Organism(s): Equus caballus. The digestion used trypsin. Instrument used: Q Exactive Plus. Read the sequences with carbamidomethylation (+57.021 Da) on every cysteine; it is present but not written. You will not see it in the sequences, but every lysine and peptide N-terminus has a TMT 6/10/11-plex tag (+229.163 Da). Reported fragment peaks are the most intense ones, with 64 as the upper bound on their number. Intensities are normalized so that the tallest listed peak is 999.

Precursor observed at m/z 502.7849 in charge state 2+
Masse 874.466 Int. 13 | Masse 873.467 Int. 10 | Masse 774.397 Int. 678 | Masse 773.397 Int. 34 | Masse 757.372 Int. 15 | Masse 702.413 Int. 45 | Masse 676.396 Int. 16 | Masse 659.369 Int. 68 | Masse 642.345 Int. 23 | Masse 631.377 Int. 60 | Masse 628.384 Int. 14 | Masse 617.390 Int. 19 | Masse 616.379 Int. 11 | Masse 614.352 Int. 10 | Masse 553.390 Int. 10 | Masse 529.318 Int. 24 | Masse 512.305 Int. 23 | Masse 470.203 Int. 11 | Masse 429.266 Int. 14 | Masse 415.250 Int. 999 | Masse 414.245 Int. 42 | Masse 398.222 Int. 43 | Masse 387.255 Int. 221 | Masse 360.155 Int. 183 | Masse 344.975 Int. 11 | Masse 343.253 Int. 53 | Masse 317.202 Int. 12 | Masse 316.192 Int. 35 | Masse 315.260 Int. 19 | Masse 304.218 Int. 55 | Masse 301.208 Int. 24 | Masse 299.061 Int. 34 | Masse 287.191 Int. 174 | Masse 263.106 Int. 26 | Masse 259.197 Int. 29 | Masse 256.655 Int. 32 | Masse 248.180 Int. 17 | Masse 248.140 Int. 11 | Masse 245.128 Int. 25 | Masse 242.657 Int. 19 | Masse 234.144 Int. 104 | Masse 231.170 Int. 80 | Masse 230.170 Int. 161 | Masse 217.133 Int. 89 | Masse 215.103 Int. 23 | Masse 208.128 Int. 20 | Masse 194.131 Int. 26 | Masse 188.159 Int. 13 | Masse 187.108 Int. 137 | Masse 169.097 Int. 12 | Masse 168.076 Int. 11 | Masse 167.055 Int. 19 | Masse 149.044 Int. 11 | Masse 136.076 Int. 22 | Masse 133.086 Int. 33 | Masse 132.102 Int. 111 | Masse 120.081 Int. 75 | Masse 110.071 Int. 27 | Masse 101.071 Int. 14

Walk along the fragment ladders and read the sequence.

Precursor: m/z 502.7849; charge: 2+; neutral mass: 1003.555 Da.

Reading from the N-terminal end, the b series starts at a proton (1.007):
b1 287.191: +286.184 = G with the terminal +229.16
b2 415.250: +128.059 = Q
b3 512.305: +97.055 = P
b4 659.369: +147.064 = F
b5 774.397: +115.028 = D
b6 873.467: +99.070 = V
From the final b ion to the full peptide (MH+, water subtracted): 113.08 = L/I

For the matched peptide, GQPFDVL, the calculated mass is 1003.554 Da. The masses do not tell L from I, so that choice is not read from the ladders.

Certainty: confident
Peak identities:
m/z 132.10: y1 +L
m/z 231.17: y2 +V
m/z 287.19: b1 +G
m/z 415.25: b2 +Q
m/z 512.31: b3 +P
m/z 659.37: b4 +F
m/z 774.40: b5 +D
m/z 873.47: b6 +V
m/z 398.22: b2-NH3
m/z 642.35: b4-NH3
m/z 757.37: b5-NH3
m/z 259.20: a1
m/z 387.26: a2
m/z 631.38: a4
m/z 187.11: internal-DV-CO
m/z 215.10: internal-DV
m/z 217.13: internal-PF-CO
m/z 245.13: internal-PF
m/z 360.16: internal-PFD
m/z 101.07: imm Q
m/z 120.08: imm F
m/z 230.17: whole tag